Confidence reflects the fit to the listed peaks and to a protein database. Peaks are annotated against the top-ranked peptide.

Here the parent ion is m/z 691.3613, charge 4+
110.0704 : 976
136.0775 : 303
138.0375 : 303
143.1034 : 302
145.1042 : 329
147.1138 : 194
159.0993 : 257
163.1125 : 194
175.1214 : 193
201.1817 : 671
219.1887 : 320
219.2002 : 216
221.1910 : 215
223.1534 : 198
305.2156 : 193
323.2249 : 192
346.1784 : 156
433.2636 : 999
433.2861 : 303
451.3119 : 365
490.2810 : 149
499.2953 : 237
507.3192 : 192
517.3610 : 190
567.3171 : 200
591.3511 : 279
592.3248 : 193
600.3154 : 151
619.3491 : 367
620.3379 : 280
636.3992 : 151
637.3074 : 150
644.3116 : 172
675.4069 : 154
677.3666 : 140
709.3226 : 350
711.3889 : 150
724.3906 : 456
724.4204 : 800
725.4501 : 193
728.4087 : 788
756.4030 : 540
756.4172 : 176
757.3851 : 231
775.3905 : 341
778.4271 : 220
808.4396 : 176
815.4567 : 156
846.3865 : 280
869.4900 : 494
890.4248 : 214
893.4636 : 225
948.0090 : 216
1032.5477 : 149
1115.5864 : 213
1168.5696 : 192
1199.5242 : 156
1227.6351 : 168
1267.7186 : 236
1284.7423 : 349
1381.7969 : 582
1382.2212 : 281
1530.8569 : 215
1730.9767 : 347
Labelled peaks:
imm H: 110.0704
imm Y: 136.0775
y1+: 175.1214
cleaved tag: 305.2156
b1+: 433.2636
y4+: 499.2953
b6++: 567.3171
a2+: 591.3511
b2+: 619.3491
y6+: 724.4204
a3+: 728.4087
b3+: 756.4030
y10-NH3++: 757.3851
y11++: 815.4567
b4+: 869.4900
b5+: 1032.5477
b6-H2O+: 1115.5864
y8-NH3+: 1267.7186
y8+: 1284.7423
y9-H2O+: 1381.7969
y10+: 1530.8569
y12+: 1730.9767
Interpretation: (+304.21)-QWHLYTVMDQK(+304.21)PQPVQR (confidence 0.99)
PTMs: an iTRAQ 8-plex tag on the N-terminus and an iTRAQ 8-plex tag on K11; Monoisotopic mass: 2761.4947 Da; Precursor error: -28.4 ppm; Explained intensity: 47%; Bond coverage: 11 of 16; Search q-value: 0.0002; Neutral mass: 2761.416 Da; Stretches of unproven order: M8-D9, Q10-K11, P12-Q13, P14-Q16

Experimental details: Sample: Arachis hypogaea. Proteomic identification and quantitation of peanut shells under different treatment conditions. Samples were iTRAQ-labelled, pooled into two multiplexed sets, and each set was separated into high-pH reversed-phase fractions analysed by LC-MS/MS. Sample conditions: run type: fraction series; material: shell; extract: high-pH reversed-phase peptide fraction; itraq channels: mixed treatment conditions. Enzyme used for proteolysis: trypsin. Spectra were acquired on TripleTOF 5600.